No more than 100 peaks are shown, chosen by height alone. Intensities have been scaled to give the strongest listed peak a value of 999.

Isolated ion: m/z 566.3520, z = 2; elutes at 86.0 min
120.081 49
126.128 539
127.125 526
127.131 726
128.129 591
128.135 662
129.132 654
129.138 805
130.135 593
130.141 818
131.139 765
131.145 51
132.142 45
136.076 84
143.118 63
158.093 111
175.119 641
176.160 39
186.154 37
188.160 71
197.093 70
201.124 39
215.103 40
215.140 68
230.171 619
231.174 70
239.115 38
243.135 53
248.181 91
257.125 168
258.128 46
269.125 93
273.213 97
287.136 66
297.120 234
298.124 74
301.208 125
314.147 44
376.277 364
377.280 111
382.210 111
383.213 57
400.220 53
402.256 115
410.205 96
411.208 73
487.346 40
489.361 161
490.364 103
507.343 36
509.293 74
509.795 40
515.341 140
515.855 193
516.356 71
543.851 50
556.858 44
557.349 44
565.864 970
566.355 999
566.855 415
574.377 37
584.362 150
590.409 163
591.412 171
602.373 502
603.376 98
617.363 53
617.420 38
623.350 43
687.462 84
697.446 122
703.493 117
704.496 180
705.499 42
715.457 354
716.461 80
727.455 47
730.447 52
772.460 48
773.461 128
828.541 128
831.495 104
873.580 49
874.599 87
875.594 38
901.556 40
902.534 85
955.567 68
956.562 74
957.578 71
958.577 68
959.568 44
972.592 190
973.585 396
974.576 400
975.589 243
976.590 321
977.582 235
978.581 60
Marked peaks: 126.13 is reporter ion, 127.13 is reporter ion, 127.13 is reporter ion, 128.13 is reporter ion, 128.14 is reporter ion, 129.13 is reporter ion, 129.14 is reporter ion, 130.14 is reporter ion, 130.14 is reporter ion, 131.14 is reporter ion, 131.15 is reporter ion, 132.14 is reporter ion M+1, 158.09 is y1-NH3+, 175.12 is y1+, 230.17 is whole tag, 231.17 is whole tag M+1, 273.21 is a1+, 287.14 is y2-NH3+, 301.21 is b1+, 400.22 is y3-NH3+, 402.26 is b2+, 487.35 is a3+, 515.34 is b3+, 557.35 is p-H2O++, 566.36 is p++, 566.86 is p++ M+1, 574.38 is a4+, 584.36 is b4-H2O+, 602.37 is b4+, 603.38 is b4+ M+1, 617.36 is y5+, 687.46 is a5+, 697.45 is b5-H2O+, 715.46 is b5+, 716.46 is b5+ M+1, 730.45 is y6+, 828.54 is b6+, 831.50 is y7+, 957.58 is b7+, 958.58 is b7+ M+1
Rank 1: [+229.1629]-ATLSLLER, 99%
Mods: a TMT 6/10/11-plex tag on the N-terminus
Monoisotopic mass: 1130.6862 Da
Mass error: +2.9 ppm
Bond coverage: 7 of 7
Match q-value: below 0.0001
Measured neutral mass: 1130.689 Da
Order taken from the database: none

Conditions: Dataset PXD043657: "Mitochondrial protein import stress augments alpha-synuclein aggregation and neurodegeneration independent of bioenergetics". The sample comes from Mus musculus. Conditions of this sample: material: spinal cord, Triton X-100 insoluble fraction; extract: 0.5% Triton X-100 insoluble fraction. The proteins had been digested by trypsin. Spectra from Orbitrap Fusion Lumos.